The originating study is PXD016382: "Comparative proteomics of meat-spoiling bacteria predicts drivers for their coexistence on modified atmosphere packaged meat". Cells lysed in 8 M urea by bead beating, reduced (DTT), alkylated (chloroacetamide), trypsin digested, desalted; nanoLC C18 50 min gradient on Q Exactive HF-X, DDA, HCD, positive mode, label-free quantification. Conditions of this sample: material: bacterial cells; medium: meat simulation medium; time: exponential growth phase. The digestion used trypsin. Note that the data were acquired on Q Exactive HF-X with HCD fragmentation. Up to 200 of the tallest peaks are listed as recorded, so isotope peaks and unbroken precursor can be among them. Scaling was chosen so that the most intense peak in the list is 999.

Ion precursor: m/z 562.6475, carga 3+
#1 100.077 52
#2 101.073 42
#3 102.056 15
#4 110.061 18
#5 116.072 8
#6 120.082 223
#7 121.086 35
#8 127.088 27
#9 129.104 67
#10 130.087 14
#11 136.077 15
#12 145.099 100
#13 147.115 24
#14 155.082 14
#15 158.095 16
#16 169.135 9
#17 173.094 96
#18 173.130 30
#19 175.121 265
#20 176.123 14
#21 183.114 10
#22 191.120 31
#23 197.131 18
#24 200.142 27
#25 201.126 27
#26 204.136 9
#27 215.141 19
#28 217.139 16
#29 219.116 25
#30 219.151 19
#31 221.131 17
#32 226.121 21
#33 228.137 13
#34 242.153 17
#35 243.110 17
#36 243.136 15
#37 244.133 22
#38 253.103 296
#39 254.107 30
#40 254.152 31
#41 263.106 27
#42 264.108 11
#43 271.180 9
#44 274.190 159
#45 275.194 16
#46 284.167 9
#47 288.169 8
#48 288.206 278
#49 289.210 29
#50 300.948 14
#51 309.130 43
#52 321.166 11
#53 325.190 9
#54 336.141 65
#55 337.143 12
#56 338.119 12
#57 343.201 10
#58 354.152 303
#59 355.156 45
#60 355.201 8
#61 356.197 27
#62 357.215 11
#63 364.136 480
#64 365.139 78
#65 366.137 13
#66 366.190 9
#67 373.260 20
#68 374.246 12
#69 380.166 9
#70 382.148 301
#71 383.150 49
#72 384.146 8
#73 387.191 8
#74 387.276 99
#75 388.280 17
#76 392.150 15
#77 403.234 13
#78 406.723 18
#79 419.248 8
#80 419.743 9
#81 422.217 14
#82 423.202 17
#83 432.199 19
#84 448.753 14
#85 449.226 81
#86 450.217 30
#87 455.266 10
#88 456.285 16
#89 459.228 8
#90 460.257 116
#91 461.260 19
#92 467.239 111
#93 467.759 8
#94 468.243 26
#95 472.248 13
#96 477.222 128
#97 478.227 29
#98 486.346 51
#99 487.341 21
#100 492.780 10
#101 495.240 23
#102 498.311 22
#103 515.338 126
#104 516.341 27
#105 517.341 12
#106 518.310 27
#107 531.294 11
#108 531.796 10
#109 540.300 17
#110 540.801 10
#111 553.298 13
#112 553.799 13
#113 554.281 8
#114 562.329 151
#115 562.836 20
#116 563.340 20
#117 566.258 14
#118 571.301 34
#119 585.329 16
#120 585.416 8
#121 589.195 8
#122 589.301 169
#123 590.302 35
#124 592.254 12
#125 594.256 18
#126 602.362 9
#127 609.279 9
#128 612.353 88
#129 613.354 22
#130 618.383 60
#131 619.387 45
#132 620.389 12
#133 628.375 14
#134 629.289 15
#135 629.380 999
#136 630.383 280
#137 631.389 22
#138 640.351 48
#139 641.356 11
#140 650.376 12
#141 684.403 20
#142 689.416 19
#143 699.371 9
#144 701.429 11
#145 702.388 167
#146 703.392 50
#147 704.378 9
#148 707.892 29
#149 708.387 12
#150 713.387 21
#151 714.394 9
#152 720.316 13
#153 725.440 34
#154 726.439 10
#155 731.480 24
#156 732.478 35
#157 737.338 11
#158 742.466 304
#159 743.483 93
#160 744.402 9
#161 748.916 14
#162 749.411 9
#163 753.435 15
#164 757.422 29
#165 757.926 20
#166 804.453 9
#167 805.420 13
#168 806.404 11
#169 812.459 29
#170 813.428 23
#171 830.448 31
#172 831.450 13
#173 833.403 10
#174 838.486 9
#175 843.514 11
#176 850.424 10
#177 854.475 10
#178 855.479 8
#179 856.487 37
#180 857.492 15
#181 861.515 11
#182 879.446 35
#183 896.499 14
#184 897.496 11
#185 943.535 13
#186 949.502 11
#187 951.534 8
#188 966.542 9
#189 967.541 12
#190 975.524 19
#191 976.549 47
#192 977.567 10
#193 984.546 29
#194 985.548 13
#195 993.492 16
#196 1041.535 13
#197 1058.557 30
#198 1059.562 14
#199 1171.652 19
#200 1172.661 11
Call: ATVDKLDLQLEGDLR
Match probability: 0.99
Modifications: none
Calculated mass: 1684.8996 Da
Error: +12.5 ppm
Explained intensity: 23%
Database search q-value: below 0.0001
Species: Leuconostoc gelidum
Order taken from the database: A1-T2
Fragment annotation:
288.21,y2
175.12,y1
589.30,y5
702.39,y6
460.26,y4
145.10,a2
173.09,b2
703.39,y6 isotope
101.07,imm(Q)
856.49,b8
590.30,y5 isotope
830.45,y7
254.15,b3-H2O
1058.56,y9
757.42,y13²⁺
984.55,b9
289.21,y2 isotope
707.89,y12²⁺
813.43,y7-NH3
757.93,y13²⁺ isotope
461.26,y4 isotope
1171.65,y10
406.72,y7-H2O²⁺
158.10,y1-NH3
456.29,int(VDKL)
857.49,b8 isotope
102.06,imm(E)
155.08,b2-H2O
748.92,y13-NH3²⁺
1059.56,y9 isotope
628.38,b6
176.12,y1 isotope
985.55,b9 isotope
472.25,int(DKLD)
831.45,y7 isotope
403.23,y3
1041.54,y9-NH3
943.54,y8
650.38,y11²⁺
357.22,int(DKL)
1172.66,y10 isotope
492.78,b9²⁺
343.20,int(VDK)
838.49,b8-H2O
966.54,b9-H2O
419.74,b8-H2O²⁺
749.41,y13-NH3²⁺ isotope
271.18,y2-NH3
699.37,y12-NH3²⁺
387.19,b4